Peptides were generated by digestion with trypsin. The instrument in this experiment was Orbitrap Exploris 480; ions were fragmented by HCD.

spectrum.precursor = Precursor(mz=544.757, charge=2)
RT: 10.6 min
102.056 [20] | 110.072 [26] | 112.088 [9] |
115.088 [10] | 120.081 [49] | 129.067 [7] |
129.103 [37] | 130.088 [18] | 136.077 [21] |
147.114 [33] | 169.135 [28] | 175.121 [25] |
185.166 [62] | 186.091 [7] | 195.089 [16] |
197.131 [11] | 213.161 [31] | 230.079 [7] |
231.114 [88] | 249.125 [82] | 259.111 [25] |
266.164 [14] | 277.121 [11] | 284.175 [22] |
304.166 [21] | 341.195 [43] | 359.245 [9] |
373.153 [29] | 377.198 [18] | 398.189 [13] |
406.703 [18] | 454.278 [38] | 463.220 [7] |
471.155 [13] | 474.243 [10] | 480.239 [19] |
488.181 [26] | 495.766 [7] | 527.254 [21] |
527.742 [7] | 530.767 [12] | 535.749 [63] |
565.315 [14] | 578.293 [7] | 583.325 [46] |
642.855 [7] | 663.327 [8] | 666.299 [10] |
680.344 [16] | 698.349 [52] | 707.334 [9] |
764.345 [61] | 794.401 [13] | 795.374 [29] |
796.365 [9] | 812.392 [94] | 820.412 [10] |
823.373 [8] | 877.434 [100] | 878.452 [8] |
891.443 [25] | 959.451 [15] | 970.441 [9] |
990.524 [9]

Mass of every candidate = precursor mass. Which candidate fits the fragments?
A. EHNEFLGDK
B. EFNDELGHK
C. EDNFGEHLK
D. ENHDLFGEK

EFNDELGHK, listed as B. Matches among the b and y ions: 3 for A, 11 for B, 4 for C and 3 for D.

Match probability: 0.99
Annotated peaks: y1 (147.114), y2 (284.175), y3 (341.195), y4 (454.278), y5 (583.325), y6 (698.349), y7 (812.392), y7 2+ (406.703), y8 (959.451), y8 2+ (480.239), b2 (277.121), y1-H2O (129.103), y1-NH3 (130.088), y2-H2O (266.164), y5-H2O (565.315), y6-H2O (680.344), y7-NH3 (795.374), y7-NH3 2+ (398.189), b2-H2O (259.111), b3-H2O (373.153), b4-H2O (488.181), a1 (102.056), a2 (249.125), prec-H2O 2+ (535.749), int(GH) (195.089), int(ND) (230.079), H immonium (110.072), F immonium (120.081)